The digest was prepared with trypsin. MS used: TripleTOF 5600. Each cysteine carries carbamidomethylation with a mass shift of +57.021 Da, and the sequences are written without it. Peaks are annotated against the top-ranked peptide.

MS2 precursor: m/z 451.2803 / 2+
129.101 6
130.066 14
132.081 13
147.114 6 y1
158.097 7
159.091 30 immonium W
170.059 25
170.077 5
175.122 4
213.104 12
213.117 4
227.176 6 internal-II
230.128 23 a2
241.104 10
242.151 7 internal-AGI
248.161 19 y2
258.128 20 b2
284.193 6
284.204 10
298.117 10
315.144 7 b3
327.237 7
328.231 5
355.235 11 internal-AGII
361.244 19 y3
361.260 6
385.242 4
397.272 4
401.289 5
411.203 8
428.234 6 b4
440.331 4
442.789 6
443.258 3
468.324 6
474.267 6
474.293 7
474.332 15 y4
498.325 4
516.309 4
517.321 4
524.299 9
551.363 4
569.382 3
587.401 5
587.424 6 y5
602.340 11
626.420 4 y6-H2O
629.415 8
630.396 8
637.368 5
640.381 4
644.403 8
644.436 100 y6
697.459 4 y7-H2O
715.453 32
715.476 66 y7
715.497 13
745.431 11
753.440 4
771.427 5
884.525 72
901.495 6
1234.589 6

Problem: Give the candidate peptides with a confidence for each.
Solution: WAGIILTK
ID confidence: 0.99

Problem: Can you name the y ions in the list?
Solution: y1, y2, y3, y4, y5, y6 and y7.

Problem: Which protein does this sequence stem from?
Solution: TPR_REGION domain-containing protein (A0A0K0EHB5), residues 134 to 141.

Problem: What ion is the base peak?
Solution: Identity of m/z 644.436: y6 - the last 6 residues (GIILTK), charge 1+.